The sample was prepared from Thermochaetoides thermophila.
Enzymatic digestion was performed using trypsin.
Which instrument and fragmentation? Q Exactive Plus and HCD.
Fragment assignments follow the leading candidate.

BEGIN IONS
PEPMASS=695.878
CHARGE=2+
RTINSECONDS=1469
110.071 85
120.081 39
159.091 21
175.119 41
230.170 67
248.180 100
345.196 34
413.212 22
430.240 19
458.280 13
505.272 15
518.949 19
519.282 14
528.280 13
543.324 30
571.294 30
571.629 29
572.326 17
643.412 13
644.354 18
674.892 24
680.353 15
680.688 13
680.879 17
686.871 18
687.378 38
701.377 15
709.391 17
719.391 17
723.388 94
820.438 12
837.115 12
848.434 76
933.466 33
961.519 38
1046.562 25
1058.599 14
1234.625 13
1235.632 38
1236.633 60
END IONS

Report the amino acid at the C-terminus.
Arginine, symbol R.

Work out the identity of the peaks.
- 175.119: y1
- 430.240: y4
- 543.324: y5
- 1046.562: y9
- 345.196: b1
- 458.280: b2
- 572.326: b3
- 719.391: b4
- 848.434: b5
- 961.519: b6
- 413.212: y4-NH3
- 701.377: b4-H2O
- 820.438: a5
- 686.871: p-H2O++
- 120.081: Imm-F
- 230.170: whole tag

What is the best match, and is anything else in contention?
1. (tmt)-DINFEIPASR, confident